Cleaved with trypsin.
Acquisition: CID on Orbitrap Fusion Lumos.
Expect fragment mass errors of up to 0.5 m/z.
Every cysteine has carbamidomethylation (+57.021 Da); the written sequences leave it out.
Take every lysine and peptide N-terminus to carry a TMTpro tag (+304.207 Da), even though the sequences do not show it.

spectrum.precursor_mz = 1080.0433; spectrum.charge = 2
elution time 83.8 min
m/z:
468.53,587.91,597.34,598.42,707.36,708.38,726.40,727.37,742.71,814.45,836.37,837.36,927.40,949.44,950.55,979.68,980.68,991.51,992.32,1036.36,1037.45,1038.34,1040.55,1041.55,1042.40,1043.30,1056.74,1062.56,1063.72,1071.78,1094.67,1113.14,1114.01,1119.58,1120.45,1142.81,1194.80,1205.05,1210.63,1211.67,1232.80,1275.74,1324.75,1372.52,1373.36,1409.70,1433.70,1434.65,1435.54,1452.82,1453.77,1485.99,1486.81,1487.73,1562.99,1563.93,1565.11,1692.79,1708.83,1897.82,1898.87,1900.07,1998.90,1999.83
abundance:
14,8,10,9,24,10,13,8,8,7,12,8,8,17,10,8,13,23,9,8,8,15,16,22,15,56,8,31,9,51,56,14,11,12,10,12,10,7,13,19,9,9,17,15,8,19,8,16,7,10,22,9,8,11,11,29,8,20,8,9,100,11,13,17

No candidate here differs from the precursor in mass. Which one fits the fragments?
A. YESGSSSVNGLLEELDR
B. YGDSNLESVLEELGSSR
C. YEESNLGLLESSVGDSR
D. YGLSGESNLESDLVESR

Option C. Series b and y, matched ions: 3 for A, 3 for B, 16 for C and 3 for D.

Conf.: firm
Fragment matches: 1062.56 y10; 707.36 y7; 949.44 y9; 1040.55 b6; 1210.63 b8; 726.40 b3; 836.37 y8; 1119.58 y11; 1120.45 y11 M+1; 597.34 b2; 950.55 y9 M+1; 1452.82 b10; 1232.80 y12; 1897.82 b15; 1063.72 y10 M+1; 927.40 b5; 1708.83 b13-NH3; 1433.70 y14; 837.36 y8 M+1